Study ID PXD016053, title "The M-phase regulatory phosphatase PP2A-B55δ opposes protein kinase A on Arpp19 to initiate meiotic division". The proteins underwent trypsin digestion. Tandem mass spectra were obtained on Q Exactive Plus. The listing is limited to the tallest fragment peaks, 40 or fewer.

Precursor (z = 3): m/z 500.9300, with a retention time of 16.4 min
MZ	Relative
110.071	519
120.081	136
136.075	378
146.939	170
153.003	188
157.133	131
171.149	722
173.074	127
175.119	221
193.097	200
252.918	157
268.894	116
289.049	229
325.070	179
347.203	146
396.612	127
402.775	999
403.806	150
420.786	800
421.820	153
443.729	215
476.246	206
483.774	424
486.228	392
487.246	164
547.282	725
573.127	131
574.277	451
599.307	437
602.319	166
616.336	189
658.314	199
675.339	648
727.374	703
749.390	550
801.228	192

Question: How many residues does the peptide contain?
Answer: Residue count: 13.

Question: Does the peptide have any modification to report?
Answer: No reportable modification.

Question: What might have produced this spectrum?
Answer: AREELQVQAETAR (confident)

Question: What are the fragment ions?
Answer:
175.119 → y1
347.203 → y3
476.246 → y4
547.282 → y5
675.339 → y6
486.228 → b4
599.307 → b5
727.374 → b6
658.314 → y6-NH3

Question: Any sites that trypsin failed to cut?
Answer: Yes: after R2 (1 in all).

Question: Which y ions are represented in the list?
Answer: y1, y3, y4, y5 and y6.

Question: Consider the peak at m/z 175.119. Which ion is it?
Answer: m/z 175.119 represents y1, namely the last residue (R), charge 1+.